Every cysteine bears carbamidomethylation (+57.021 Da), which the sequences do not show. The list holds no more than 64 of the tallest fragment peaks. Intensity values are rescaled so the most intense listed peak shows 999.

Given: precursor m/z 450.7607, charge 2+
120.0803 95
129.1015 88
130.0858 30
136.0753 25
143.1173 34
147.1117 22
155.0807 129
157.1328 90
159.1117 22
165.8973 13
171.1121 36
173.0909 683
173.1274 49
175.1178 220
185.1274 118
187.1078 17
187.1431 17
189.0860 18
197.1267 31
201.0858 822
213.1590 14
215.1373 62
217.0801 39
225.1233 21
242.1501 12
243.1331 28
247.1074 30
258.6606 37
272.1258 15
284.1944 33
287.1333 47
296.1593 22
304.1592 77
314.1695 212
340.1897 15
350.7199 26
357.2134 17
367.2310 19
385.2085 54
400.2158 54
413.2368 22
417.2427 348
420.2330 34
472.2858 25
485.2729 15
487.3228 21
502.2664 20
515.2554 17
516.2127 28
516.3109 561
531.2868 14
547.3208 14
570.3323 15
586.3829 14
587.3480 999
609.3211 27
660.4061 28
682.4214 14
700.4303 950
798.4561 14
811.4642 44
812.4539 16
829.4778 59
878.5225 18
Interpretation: AELAVLER, 99%
Modified residues: none | Chemical formula: C39H69N11O13 | Calculated monoisotopic mass: 899.5076 Da | Mass error: -0.9 ppm | From protein: N-terminal acetyltransferase B complex subunit NAA25 homolog (cra-1, Q21986) | Organism: Caenorhabditis elegans | Measured neutral mass: 899.507 Da
Fragment annotation:
| m/z | ion |
|---|---|
| 143.1173 | internal AV-CO |
| 157.1328 | internal LA-CO |
| 171.1121 | internal AV |
| 173.0909 | a2 |
| 175.1178 | y1 |
| 185.1274 | internal LA |
| 201.0858 | b2 |
| 213.1590 | internal VL |
| 215.1373 | internal EL-CO |
| 225.1233 | internal EL-H2O |
| 243.1331 | internal EL |
| 258.6606 | y4 2+ |
| 284.1944 | internal LAV |
| 287.1333 | y2-NH3 |
| 296.1593 | b3-H2O |
| 304.1592 | y2 |
| 314.1695 | b3 |
| 350.7199 | y6 2+ |
| 357.2134 | a4 |
| 385.2085 | b4 |
| 400.2158 | y3-NH3 |
| 413.2368 | internal ELAV |
| 417.2427 | y3 |
| 516.3109 | y4 |
| 587.3480 | y5 |
| 682.4214 | y6-H2O |
| 700.4303 | y6 |
| 811.4642 | y7-H2O |
| 812.4539 | y7-NH3 |
| 829.4778 | y7 |

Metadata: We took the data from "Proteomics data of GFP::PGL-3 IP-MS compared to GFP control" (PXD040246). Source organism: Caenorhabditis elegans. Digested with trypsin. Note that the data were acquired on Orbitrap Exploris 480 with HCD fragmentation.